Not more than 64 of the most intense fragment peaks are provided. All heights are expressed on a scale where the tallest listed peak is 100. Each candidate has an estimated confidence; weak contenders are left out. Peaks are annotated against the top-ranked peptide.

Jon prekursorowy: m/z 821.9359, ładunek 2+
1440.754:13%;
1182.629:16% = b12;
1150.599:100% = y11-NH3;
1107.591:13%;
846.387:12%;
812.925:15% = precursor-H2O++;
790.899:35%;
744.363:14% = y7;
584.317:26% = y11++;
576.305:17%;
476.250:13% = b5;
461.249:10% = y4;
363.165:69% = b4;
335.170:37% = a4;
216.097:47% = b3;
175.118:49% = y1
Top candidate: SGAFIPGIRPGEQSAR, probability 90%
Formula: C71H115N23O22; Calculated mass: 1641.8587 Da; Share of listed intensity explained: 81%; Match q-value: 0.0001; Protein: Protein translocase subunit SecY (secY, Q9HWF5); Position in protein: 344-359; Organism: Pseudomonas aeruginosa; Neutral mass: 1641.857 Da

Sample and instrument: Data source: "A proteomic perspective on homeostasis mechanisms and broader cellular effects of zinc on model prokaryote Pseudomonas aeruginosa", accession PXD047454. Species of origin: Pseudomonas aeruginosa PAO1. Sample conditions: material: cells; medium: M9 minimal medium; time: 16 h (mid-log phase). Cleaved with trypsin. The measurements were made on Q Exactive.